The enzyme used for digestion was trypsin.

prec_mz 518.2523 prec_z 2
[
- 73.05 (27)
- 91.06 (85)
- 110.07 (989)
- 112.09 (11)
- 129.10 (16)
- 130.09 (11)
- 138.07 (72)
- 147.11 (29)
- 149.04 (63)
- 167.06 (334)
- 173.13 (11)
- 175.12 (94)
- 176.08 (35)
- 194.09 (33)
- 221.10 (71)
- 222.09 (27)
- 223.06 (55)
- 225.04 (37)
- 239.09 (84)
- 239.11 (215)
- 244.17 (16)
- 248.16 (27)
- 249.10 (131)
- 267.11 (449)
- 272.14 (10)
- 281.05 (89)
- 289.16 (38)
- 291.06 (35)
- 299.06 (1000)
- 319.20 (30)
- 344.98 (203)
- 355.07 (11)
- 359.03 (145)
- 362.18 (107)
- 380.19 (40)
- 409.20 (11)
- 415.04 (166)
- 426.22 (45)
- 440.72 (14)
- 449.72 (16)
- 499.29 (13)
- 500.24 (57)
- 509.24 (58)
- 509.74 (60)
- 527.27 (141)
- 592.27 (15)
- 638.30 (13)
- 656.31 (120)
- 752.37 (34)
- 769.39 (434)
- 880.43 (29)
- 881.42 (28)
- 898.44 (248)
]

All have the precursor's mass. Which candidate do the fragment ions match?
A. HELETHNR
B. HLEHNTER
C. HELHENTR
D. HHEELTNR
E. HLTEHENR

Pick A, HELETHNR. Matching the b and y ions to the spectrum gives 10 for A, 5 for B, 7 for C, 5 for D and 4 for E.

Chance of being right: 0.99
Fragment annotation:
110.07	H immonium
112.09	R-NH3 immonium
175.12	y1
239.11	a2
249.10	b2-H2O
267.11	b2
272.14	y2-NH3
289.16	y2
362.18	b3-H2O
380.19	b3
409.20	y3-NH3
426.22	y3
440.72	y7-H2O^2+
449.72	y7^2+
509.74	precursor-NH3^2+
527.27	y4
592.27	b5-H2O
638.30	y5-H2O
656.31	y5
752.37	y6-NH3
769.39	y6
880.43	y7-H2O
898.44	y7